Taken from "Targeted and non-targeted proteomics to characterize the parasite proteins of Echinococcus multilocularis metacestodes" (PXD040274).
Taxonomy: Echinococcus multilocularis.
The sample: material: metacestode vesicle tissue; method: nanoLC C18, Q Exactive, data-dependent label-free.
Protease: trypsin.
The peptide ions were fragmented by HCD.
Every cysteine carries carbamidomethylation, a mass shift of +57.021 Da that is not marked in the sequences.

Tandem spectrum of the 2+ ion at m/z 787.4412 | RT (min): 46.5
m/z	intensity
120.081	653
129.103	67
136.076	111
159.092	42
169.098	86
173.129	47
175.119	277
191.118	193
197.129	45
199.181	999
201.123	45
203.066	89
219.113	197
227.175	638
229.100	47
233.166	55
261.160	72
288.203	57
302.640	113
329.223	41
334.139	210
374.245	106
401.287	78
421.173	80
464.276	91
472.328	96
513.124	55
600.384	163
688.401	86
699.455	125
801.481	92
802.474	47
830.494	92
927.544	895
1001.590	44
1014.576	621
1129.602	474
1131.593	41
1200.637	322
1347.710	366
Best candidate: LIFADSPMVQALIR
ID confidence: near certain, 99%
Modified residues: none | Monoisotopic mass: 1572.8698 Da | Precursor mass error: -1.2 ppm | Explained intensity: 88% | Cleavages seen: 12 of 13 | Protein's organism: Echinococcus multilocularis | Neutral mass: 1572.868 Da
Fragment ions:
| m/z | ion |
|---|---|
| 199.181 | a2 |
| 927.544 | y8 |
| 120.081 | immonium F |
| 227.175 | b2 |
| 1014.576 | y9 |
| 1129.602 | y10 |
| 1347.710 | y12 |
| 1200.637 | y11 |
| 175.119 | y1 |
| 334.139 | internal-FAD |
| 219.113 | internal-FA |
| 191.118 | internal-FA-28 |
| 600.384 | y5 |
| 699.455 | y6 |
| 374.245 | b3 |
| 472.328 | y4 |
| 830.494 | y7 |
| 464.276 | y8(2+) |
| 203.066 | internal-DS |
| 421.173 | internal-FADS |
| 401.287 | y3 |
| 261.160 | internal-IF |
| 288.203 | y2 |
| 233.166 | internal-IF-28 |
| 229.100 | internal-PM |